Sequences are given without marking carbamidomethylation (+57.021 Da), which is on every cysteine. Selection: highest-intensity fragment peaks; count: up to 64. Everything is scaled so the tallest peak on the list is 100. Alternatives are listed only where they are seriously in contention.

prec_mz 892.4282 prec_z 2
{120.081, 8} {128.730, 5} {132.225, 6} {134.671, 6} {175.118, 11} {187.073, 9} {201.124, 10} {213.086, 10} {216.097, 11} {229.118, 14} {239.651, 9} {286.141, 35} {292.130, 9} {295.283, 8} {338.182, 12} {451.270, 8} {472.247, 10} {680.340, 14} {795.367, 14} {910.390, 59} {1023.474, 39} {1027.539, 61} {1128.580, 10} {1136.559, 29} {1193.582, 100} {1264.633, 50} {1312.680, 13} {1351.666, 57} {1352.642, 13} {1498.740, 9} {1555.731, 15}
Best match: VEGFSAGLIDDNDIYR, 99%
Calculated mass: 1782.8424 Da
Precursor mass error: -0.3 ppm
Share of listed intensity explained: 77%
Backbone bonds with an ion: 13 of 15
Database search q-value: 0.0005
Measured neutral mass: 1782.842 Da
Peptide ends: one end was not made by the enzyme
Stretches of unproven order: V1-E2, N12-D13
Labelled peaks: 120.081 (Imm-F); 175.118 (y_1); 187.073 (EG internal); 201.124 (a_2); 216.097 (SAG internal); 229.118 (b_2); 286.141 (b_3); 292.130 (GFS internal); 338.182 (y_2); 451.270 (y_3); 680.340 (y_5); 795.367 (y_6); 910.390 (y_7); 1023.474 (y_8); 1136.559 (y_9); 1193.582 (y_10); 1264.633 (y_11); 1351.666 (y_12); 1498.740 (y_13); 1555.731 (y_14)

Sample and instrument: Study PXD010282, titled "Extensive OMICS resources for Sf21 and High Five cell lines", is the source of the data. The study covers Spodoptera frugiperda and Trichoplusia ni. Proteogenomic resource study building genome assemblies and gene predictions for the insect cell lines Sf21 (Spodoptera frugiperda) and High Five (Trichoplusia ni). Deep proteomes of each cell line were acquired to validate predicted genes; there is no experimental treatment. Sample details: strain: High Five; material: cells; extract: tryptic peptides, high pH reversed-phase prefractionated; method: MaxQuant Andromeda peak list, HCD FTMS. The digest was prepared with trypsin. The software merged each recognised isotope cluster into one peak at charge 1.